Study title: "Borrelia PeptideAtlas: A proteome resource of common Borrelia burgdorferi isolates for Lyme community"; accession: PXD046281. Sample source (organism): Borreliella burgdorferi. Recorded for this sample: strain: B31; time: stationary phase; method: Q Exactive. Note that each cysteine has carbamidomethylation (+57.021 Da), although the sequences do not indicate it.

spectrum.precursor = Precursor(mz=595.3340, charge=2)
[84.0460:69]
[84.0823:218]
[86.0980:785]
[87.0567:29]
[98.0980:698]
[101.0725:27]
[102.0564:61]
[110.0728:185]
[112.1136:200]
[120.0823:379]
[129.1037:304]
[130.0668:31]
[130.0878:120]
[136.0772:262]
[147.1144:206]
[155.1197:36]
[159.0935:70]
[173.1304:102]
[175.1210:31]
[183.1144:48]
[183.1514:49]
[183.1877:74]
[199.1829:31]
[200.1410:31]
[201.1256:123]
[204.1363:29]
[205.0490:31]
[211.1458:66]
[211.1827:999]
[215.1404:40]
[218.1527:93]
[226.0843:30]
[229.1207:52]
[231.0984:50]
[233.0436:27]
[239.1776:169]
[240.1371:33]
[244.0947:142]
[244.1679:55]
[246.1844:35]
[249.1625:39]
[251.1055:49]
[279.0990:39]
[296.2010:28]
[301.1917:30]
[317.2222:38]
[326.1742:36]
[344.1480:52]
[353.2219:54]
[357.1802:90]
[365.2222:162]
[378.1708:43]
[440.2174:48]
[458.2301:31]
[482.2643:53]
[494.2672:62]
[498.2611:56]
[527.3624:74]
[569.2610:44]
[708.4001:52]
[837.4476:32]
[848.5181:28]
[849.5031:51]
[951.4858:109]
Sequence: no confident match